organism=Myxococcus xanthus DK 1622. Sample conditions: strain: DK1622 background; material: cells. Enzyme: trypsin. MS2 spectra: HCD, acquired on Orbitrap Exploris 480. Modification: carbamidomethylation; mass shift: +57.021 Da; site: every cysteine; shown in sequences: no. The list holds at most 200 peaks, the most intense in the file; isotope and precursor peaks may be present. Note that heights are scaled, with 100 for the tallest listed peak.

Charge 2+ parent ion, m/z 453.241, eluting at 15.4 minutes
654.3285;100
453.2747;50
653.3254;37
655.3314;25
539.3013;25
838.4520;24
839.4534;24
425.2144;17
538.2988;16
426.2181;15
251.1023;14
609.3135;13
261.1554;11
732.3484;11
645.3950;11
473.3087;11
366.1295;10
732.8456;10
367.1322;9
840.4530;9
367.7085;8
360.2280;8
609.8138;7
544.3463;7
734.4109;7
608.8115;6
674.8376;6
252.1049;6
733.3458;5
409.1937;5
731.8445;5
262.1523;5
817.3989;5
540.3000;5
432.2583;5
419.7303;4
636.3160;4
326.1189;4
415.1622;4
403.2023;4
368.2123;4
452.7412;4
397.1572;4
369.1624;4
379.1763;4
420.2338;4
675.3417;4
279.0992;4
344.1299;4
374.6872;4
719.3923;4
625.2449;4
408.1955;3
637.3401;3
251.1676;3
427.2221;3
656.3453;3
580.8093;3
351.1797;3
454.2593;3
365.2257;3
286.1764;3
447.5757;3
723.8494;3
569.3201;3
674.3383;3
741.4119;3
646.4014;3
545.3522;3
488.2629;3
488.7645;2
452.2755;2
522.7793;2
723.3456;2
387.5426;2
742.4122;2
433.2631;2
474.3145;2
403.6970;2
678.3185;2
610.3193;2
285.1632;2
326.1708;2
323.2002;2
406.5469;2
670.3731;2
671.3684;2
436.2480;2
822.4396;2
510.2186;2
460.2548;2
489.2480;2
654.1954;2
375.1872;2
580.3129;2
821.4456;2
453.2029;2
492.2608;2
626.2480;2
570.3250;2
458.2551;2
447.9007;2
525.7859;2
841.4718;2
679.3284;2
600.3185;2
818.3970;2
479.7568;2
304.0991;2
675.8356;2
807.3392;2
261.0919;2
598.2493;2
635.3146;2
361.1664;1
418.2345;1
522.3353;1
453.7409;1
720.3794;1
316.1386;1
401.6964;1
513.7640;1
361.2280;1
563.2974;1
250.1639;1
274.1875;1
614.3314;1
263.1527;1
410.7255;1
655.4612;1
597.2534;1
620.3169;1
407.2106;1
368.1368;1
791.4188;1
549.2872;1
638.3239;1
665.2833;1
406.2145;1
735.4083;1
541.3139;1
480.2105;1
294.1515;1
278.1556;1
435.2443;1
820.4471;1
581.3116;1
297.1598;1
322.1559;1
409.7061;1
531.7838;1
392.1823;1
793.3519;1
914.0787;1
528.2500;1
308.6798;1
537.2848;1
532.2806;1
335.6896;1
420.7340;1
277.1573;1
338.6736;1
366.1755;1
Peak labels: 261.1554 -> y2 +NK, 360.2280 -> y3 +V, 473.3087 -> y4 +L, 544.3463 -> y5 +A, 645.3950 -> y6 +T, 323.2002 -> y6 2+, 261.0919 -> b2 +EM, 344.1299 -> b3-H2O, 415.1622 -> b4-H2O, 528.2500 -> b5-H2O, 361.2280 -> y3 iso1, 474.3145 -> y4 iso1, 545.3522 -> y5 iso1, 646.4014 -> y6 iso1
Ranked matches: {"EMTALVNK": "moderate, 75%", "other": "very low, 25%"}
Neutral mass: 904.467 Da